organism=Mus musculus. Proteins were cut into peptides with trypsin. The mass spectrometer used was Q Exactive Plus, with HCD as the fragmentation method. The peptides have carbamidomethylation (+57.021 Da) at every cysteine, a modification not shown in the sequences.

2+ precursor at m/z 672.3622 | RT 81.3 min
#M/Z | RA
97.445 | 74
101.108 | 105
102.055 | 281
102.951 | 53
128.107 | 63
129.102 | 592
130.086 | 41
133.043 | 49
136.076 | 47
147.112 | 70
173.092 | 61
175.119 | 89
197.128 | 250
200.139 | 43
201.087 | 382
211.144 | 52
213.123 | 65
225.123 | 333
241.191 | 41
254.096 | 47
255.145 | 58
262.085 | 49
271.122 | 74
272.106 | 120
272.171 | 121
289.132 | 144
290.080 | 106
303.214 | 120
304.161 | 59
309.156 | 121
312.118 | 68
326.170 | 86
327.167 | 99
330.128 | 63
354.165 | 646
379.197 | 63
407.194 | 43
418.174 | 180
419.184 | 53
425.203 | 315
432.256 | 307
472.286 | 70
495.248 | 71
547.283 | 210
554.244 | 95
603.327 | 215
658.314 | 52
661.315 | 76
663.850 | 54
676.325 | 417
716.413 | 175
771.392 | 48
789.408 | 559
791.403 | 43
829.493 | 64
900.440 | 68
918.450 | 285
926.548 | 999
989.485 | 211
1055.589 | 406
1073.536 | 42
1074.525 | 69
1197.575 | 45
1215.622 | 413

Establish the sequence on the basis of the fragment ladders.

Precursor m/z 672.3622, charge 2+, neutral mass 1342.710 Da.

y ladder from the C-terminus, baseline water + proton = 19.018:
y1 175.119: +156.101 = R
y2 272.171: +97.052 = P
y4 472.286: +200.115 = possibly L/I + S, or T + V
y5 603.327: +131.041 = M
y6 716.413: +113.086 = L/I
y7 829.493: +113.080 = L/I
y8 926.548: +97.055 = P
y9 1055.589: +129.041 = E
y10 1215.622: +160.033 = C(+57.02)
From the last y ion to the whole peptide (MH+): 128.10 = K

b ladder (N-terminus first), start = proton (1.007):
b2 289.132: +288.125 = possibly C(+57.02) + K
b3 418.174: +129.042 = E

These steps get as far as KCEPLLM{200.115}PR, leaving the gaps open. L is written for L/I.

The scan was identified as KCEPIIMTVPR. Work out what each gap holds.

The gap of 200.115 is TV, calculated 200.116.
Peptide mass: 1342.710 Da (calculated).

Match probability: 99%
What each peak is: a1 101.11; imm(E) 102.06; imm(C(cam)) 133.04; y1 175.12; y2-17 255.15; b2-18 271.12; b2-17 272.11; y2 272.17; b2 289.13; b3 418.17; y4 472.29; y5 603.33; precursor-17^2 663.85; y6 716.41; y7 829.49; y8 926.55; y9 1055.59; y10 1215.62